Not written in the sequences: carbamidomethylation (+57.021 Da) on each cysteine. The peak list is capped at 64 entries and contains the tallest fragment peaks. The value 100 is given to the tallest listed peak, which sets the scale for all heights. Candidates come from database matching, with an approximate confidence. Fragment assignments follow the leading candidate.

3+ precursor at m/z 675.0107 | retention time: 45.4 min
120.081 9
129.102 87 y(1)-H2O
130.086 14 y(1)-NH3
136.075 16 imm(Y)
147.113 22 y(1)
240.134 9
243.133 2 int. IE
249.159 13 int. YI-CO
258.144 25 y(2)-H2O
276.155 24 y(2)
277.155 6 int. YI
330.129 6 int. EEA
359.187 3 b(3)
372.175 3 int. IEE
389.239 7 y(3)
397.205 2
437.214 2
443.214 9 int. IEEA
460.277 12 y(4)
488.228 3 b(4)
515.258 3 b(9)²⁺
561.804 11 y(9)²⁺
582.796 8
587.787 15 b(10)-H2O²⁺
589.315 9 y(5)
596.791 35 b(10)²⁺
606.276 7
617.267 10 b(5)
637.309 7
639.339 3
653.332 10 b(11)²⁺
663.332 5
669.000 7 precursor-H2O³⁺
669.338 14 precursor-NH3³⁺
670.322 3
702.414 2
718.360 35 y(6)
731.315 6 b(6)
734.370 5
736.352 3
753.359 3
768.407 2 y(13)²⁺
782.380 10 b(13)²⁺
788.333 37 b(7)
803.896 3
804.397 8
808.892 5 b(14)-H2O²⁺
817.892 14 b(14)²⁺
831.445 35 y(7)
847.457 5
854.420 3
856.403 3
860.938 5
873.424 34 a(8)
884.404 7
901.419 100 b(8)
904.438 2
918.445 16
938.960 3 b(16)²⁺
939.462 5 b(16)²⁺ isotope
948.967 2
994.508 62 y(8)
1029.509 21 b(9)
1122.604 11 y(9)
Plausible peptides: {"AMREENGLKYIEEAIEK": "99%"}
Modifications: none | Molecular formula: C87H143N23O30S | Calculated monoisotopic mass: 2022.0092 Da | Cleavages seen: 14 of 16 | Species: Homo sapiens | Residues whose order the peaks leave open: A1-R3

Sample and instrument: The sample is from Homo sapiens. Enzymatic digestion was performed using trypsin. Acquired with HCD fragmentation.